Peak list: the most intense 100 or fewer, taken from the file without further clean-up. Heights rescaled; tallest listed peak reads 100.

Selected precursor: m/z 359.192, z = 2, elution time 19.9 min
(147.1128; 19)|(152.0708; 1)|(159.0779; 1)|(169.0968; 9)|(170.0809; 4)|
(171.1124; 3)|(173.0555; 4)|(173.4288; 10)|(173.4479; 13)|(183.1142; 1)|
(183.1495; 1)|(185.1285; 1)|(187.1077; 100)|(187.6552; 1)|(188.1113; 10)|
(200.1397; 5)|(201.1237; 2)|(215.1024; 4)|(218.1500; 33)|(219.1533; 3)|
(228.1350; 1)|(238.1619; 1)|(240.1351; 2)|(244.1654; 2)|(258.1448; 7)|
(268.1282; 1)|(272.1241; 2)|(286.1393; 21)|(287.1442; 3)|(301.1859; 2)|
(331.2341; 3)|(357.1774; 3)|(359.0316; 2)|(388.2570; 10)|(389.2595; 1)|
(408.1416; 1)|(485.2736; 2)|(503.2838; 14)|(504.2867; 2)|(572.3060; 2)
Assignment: DVDGLAK, 99%
Modifications: none
Calculated mass: 716.3705 Da
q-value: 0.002
Protein match: Alpha-subunit of electron transfer flavoprotein (etfA1, Q188I8)
Protein positions: 54-60
Protein's organism: Clostridioides difficile
Measured neutral mass: 716.369 Da
Peak assignments:
ion	m/z
y1	147.1128
int. GL	171.1124
int. DG	173.0555
int. LA	185.1285
a2	187.1077
a2 isotope	188.1113
y2-H2O	200.1397
y2-NH3	201.1237
b2	215.1024
y2	218.1500
y2 isotope	219.1533
int. VDG	272.1241
int. DGL	286.1393
int. DGL isotope	287.1442
y3	331.2341
int. DGLA	357.1774
y4	388.2570
y4 isotope	389.2595
y5-H2O	485.2736
y5	503.2838
y5 isotope	504.2867

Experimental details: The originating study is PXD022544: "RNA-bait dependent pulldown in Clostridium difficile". Origin (species): Clostridioides difficile 630. Recorded for this sample: strain: 630; material: cell lysate; extract: RNA-bait pull-down eluate (streptavidin beads). Protease used: trypsin. Spectra from Orbitrap Fusion, fragmentation method HCD.